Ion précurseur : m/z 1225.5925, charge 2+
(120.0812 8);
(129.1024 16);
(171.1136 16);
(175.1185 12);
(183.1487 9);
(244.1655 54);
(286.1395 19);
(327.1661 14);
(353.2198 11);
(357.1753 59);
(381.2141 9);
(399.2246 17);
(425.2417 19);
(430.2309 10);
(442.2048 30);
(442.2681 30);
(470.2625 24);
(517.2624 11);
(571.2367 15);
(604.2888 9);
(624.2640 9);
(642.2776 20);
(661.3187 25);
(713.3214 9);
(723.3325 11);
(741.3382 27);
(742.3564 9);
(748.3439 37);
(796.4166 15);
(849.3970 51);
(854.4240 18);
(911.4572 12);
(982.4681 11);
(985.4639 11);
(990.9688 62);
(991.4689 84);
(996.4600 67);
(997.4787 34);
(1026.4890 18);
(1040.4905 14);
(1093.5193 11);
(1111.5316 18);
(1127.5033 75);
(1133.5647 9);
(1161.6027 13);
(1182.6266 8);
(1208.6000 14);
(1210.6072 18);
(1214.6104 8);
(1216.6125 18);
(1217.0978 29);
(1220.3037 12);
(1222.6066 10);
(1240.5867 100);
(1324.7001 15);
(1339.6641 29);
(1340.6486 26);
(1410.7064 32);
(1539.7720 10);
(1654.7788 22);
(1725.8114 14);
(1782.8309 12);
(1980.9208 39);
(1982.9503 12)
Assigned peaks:
ion	m/z
immonium F	120.08
y1-H2O	129.10
b2	171.11
y2	244.17
int. GLD	286.14
int. APTG	327.17
int. GLDA	357.18
b4-H2O	381.21
b4	399.22
y4	430.23
a5	442.27
b5	470.26
y5	517.26
int. PTGADE	571.24
y6	604.29
y7	661.32
y8	748.34
b9	796.42
y9	849.40
b10	911.46
y20-NH3(2+)	982.47
y20(2+)	990.97
y20(2+) M+1	991.47
y10	996.46
y21(2+)	1026.49
b11	1040.49
b12-H2O	1093.52
b12	1111.53
y11	1127.50
b13	1210.61
precursor-NH3(2+)	1217.10
y12	1240.59
y13	1339.66
y14	1410.71
y16	1654.78
y17	1725.81
y18	1782.83
y20	1980.92
ID: LGLDAPTGADEAVLMFTSGSSGEPK
Conf.: 0.98
Error: +0.9 ppm
Explained intensity: 74%
Backbone bonds with an ion: 19 of 24
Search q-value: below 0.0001
Protein match: AMP-dependent synthetase and ligase (Amuc_1720, B2UMI2)
Location: 339-363
Protein's organism: Akkermansia muciniphila
Neutral mass: 2449.170 Da
Stretches of unproven order: L1-G2, L3-D4, P6-T7, G22-E23, P24-K25

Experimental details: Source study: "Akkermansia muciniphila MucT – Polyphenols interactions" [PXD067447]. Taxon: Akkermansia muciniphila ATCC BAA-835. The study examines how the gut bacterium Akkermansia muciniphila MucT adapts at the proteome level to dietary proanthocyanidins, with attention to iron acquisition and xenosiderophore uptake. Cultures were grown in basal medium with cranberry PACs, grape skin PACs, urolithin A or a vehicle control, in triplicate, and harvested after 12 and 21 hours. Sample details: strain: MucT (ATCC BAA-835); material: cells; medium: basal medium; treatment: vehicle control; time: 12 h. Protease: trypsin. Setup: Orbitrap Exploris 480, HCD.